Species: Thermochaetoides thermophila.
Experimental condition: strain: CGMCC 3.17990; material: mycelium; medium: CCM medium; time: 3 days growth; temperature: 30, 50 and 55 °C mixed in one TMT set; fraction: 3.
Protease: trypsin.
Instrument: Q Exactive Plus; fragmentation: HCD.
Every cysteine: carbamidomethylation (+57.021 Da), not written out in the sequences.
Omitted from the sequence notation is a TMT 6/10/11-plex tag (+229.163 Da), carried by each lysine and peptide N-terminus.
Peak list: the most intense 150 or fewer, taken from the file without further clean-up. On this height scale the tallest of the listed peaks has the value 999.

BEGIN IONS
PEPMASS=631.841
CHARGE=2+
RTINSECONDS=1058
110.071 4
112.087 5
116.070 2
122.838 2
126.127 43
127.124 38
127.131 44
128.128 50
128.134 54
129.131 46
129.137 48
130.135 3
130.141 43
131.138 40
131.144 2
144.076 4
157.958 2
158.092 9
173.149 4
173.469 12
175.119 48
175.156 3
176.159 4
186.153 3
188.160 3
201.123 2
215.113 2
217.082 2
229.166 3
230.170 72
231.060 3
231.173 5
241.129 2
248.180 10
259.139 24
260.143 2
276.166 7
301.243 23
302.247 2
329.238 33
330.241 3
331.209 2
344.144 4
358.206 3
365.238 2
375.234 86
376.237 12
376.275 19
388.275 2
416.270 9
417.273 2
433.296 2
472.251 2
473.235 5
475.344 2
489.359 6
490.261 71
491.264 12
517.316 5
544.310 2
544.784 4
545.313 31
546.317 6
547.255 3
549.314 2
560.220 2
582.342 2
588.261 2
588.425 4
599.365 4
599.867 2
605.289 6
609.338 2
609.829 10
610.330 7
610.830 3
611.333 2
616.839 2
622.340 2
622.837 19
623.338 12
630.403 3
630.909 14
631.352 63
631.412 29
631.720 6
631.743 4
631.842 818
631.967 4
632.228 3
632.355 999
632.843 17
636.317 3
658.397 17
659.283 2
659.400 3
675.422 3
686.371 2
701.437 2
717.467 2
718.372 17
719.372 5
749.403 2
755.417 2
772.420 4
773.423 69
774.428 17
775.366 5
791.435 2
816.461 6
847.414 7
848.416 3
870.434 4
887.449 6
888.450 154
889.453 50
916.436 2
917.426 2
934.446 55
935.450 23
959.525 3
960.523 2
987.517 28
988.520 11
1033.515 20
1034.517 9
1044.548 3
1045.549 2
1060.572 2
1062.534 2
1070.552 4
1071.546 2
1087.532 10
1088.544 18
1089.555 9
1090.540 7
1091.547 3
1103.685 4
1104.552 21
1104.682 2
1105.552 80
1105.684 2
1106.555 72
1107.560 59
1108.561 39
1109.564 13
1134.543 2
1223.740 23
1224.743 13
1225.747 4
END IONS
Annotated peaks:
y1 +R	175.119
y2 +T	276.166
y3 +V	375.234
y4 +D	490.261
y5 +D	605.289
y6 +L	718.372
y7 +E	847.414
y8 +S	934.446
b1 +V	329.238
b2 +S	416.270
b3 +E	545.313
b4 +L	658.397
b5 +D	773.423
b6 +D	888.450
b7 +V	987.517
y1-NH3	158.092
y2-NH3	259.139
y3-NH3	358.206
y4-H2O	472.251
y4-NH3	473.235
y5-NH3	588.261
y8-H2O	916.436
y8-NH3	917.426
b5-H2O	755.417
b6-H2O	870.434
b8-H2O	1070.552
a1	301.243
a2	388.275
a3	517.316
a4	630.403
a7	959.525
prec-H2O 2+	622.837
prec 2+	631.842
internal VT	201.123
internal SE	217.082
internal DD	231.060
internal LDD	344.144
immonium R-NH3	112.087
tag ion	230.170
tag reporter	126.127
tag reporter	127.124
tag reporter	127.131
tag reporter	128.128
tag reporter	128.134
tag reporter	129.131
tag reporter	129.137
tag reporter	130.135
tag reporter	130.141
tag reporter	131.138
tag reporter	131.144
tag ion iso1	231.173
y2-NH3 iso1	260.143
a1 iso1	302.247
b1 iso1	330.241
y3 iso1	376.237
b2 iso1	417.273
y4 iso1	491.264
b3 iso1	546.317
prec-H2O 2+ iso1	623.338
b4 iso1	659.400
y6 iso1	719.372
b5 iso1	774.428
y7 iso1	848.416
b6 iso1	889.453
y8 iso1	935.450
a7 iso1	960.523
b7 iso1	988.520
b8-H2O iso1	1071.546
Peptide matches:
* VSELDDVTR: very strong, 99%
PTMs: only the fixed ones; Theoretical neutral mass: 1261.6717 Da; Bond coverage: 8 of 8; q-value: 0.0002; Protein: Fumarate reductase (CTHT_0047930, G0SAV6); Neutral mass: 1261.667 Da; Order not shown by the fragments: none